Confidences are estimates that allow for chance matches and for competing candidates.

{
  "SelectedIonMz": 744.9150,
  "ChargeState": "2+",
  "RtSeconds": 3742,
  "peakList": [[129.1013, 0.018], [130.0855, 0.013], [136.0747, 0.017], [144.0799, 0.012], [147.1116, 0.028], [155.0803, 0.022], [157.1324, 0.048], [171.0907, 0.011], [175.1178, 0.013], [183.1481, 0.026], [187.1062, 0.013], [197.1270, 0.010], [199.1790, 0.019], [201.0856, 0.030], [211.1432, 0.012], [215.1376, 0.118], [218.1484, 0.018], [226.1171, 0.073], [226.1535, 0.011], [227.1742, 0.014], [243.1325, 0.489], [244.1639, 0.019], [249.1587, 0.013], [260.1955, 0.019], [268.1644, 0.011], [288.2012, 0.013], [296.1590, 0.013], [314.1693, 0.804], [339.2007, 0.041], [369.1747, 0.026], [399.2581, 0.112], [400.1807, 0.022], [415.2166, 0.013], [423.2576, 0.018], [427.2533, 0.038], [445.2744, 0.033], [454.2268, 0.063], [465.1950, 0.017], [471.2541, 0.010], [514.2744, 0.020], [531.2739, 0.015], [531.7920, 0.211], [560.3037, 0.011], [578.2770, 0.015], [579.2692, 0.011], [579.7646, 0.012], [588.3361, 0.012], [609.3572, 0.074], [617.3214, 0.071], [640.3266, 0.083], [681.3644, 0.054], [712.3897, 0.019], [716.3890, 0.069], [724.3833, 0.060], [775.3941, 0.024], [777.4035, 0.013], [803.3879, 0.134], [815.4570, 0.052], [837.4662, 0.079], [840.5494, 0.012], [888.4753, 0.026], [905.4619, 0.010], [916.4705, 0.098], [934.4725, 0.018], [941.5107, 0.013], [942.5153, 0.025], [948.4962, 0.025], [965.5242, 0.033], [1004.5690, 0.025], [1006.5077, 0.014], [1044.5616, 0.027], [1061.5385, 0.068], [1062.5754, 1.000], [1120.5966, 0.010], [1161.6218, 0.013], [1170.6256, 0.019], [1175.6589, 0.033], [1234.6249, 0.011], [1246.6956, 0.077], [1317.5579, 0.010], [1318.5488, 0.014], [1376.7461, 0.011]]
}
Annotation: 129.1013 is y1-H2O+, 130.0855 is y1-NH3+, 136.0747 is Y immonium, 147.1116 is y1+, 183.1481 is internal-IP-CO, 201.0856 is internal-EA, 211.1432 is internal-IP, 215.1376 is a2+, 226.1171 is internal-PQ, 243.1325 is b2+, 260.1955 is y2+, 296.1590 is b3-H2O+, 314.1693 is b3+, 339.2007 is internal-IPQ, 399.2581 is a4+, 415.2166 is internal-IDK[Carboxymethyl], 423.2576 is y3+, 427.2533 is b4+, 454.2268 is internal-PQID, 465.1950 is internal-DK[Carboxymethyl]Y, 531.7920 is y8++, 578.2770 is internal-IDK[Carboxymethyl]Y, 588.3361 is y9++, 609.3572 is y4+, 640.3266 is internal-PQIDK[Carboxymethyl], 724.3833 is y5+, 803.3879 is internal-PQIDK[Carboxymethyl]Y, 837.4662 is y6+, 948.4962 is y7-NH3+, 965.5242 is y7+, 1044.5616 is y8-H2O+, 1062.5754 is y8+, 1175.6589 is y9+, 1246.6956 is y10+
What it could be: {"IEAIPQIDK[Carboxymethyl]YLK": 0.75}

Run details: Sample from Mus musculus. Conditions of this sample: material: neutrophils; treatment: fMLP; bait GST-Rac1-G15A; extract: GST-Rac1-G15A pull-down, high-pH reversed-phase fractions. Protease used: trypsin. Mass spectrometer: Orbitrap Fusion Lumos. Fragmentation method: HCD.